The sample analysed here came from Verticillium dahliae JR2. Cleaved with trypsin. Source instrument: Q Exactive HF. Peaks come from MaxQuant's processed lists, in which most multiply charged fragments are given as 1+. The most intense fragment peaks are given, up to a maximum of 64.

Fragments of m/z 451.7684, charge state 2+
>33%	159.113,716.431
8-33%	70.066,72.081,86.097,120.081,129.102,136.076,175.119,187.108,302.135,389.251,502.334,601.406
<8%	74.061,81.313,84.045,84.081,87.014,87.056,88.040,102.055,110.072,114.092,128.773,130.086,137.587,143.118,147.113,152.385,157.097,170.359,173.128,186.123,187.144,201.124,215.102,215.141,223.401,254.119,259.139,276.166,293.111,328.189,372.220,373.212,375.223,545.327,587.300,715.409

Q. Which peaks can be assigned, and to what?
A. y(1) 175.119 | y(2) 276.166 | y(3) 389.251 | y(4) 502.334 | y(5) 601.406 | y(6) 716.431 | b(2) 187.108 | b(3) 302.135 | y(2)-NH3 259.139 | y(3)-NH3 372.220 | a(2) 159.113 | int LT-CO 187.144 | int VD 215.102 | int LT 215.141 | int DVL 328.189 | imm(V) 72.081 | imm(T) 74.061 | imm(L/I) 86.097 | imm(D) 88.040

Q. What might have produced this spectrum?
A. SVDVLLTR (confidence 99%)

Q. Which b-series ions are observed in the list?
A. b2 and b3.

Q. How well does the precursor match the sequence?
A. We calculate m/z 451.7689, so the error is -1.1 ppm.

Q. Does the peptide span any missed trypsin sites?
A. None.